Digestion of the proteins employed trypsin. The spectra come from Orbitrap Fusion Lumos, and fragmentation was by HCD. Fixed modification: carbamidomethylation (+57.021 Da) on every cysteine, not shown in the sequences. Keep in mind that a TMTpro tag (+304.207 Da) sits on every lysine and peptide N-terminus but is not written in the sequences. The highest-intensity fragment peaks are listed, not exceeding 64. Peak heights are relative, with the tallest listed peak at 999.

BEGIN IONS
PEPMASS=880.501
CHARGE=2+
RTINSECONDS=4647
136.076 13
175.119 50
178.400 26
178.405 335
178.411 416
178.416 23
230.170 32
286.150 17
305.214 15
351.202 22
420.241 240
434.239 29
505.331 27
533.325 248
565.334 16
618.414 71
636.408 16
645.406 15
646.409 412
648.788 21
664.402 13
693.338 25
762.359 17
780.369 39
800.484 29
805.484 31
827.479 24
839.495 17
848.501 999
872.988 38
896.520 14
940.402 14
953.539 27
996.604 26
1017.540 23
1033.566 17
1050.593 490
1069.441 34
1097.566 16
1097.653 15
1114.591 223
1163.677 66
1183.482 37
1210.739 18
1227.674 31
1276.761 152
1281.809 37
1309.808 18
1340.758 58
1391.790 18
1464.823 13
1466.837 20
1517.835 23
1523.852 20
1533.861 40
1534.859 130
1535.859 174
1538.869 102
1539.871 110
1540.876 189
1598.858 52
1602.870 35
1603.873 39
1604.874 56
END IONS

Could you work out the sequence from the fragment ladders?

Precursor m/z 880.501 at 2+ works out to 1758.987 Da neutral mass.

With water plus a proton (19.018) as the starting point, the y ladder from the C-terminus reads:
y1 175.119: +156.101 = R
y 1017.540: +842.421 = residues not identified by this step
y 1114.591: +97.051 = P
y 1227.674: +113.083 = L/I
y 1340.758: +113.084 = L/I
Remainder from the last y ion to MH+: 419.24 = D with the terminal +304.21

b ladder (N-terminus first), start = proton (1.007):
b1 420.241: +419.234 = D with the terminal +304.21
b2 533.325: +113.084 = L/I
b3 646.409: +113.084 = L/I
b5 800.484: +154.075 = maybe G + P; order not shown
b7 996.604: +196.120 = maybe P + V; order not shown
b8 1097.653: +101.049 = T
b9 1210.739: +113.086 = L/I
b10 1309.808: +99.069 = V
Difference between MH+ less water and the last b ion: 432.18 = residues not identified by this step

Between the cleavages of b 800.484 and y 1017.540, by the precursor mass: 57.02 = G
Between the cleavages of b 1309.808 and y 175.119, by the precursor mass: 276.07 = maybe E + M(+15.99); order not shown

These singly charged ions give only part of the sequence: DLLPG[196.120]TLV[276.07]R. Mass does not tell L from I, so L stands for either.

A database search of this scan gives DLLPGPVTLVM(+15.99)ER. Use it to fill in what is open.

Gap 196.120 -> PV (196.121)
Gap 276.07 -> M(+15.99)E (276.078)
The peptide's calculated mass is 1758.987 Da.

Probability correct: 0.99
Ions assigned: y1 = 175.119, y2-H2O = 286.150, cleaved tag = 305.214, internal-PGPV = 351.202, b1 = 420.241, a2 = 505.331, b2 = 533.325, internal-PGPVTL = 565.334, a3 = 618.414, b3 = 646.409, b5 = 800.484, parent-CH4SO 2+ = 848.501, y8-CH4SO = 896.520, y9-CH4SO = 953.539, b7 = 996.604, y9 = 1017.540, y10-CH4SO = 1050.593, y10-NH3 = 1097.566, b8 = 1097.653, y10 = 1114.591, y11-CH4SO = 1163.677, b9 = 1210.739, y11 = 1227.674, y12-CH4SO = 1276.761, a10 = 1281.809, b10 = 1309.808, y12 = 1340.758